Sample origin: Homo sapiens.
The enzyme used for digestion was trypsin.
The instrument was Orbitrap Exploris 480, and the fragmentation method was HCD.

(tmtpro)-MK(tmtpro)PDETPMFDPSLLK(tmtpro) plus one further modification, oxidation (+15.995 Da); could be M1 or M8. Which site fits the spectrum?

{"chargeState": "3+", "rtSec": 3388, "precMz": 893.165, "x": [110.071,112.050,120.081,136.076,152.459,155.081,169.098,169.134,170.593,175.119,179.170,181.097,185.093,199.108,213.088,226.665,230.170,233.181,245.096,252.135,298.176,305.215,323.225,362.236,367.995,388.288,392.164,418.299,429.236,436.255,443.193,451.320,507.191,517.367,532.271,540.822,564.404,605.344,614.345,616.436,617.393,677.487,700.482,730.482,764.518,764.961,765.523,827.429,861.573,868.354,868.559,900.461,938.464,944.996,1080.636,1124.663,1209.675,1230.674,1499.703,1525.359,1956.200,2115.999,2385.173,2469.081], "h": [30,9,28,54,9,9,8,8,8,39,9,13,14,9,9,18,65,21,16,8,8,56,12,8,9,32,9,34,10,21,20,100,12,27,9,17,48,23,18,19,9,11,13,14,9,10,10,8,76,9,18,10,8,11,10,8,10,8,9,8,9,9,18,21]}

M8, not M1, is consistent with b1 at 436.255, b5^2 at 605.344 and b2 at 868.559. The modification is placed on M8, which gives (tmtpro)-MK(tmtpro)PDETPM(ox)FDPSLLK(tmtpro).

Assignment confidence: high, 99%
Fragment matches:
451.320: y1
564.404: y2
677.487: y3
764.518: y4
861.573: y5
436.255: b1
868.559: b2
1080.636: b4
540.822: b4^2
1209.675: b5
605.344: b5^2
298.176: int. PSL
392.164: int. PM(ox)F
507.191: int. PM(ox)FD
120.081: imm. F
305.215: intact tag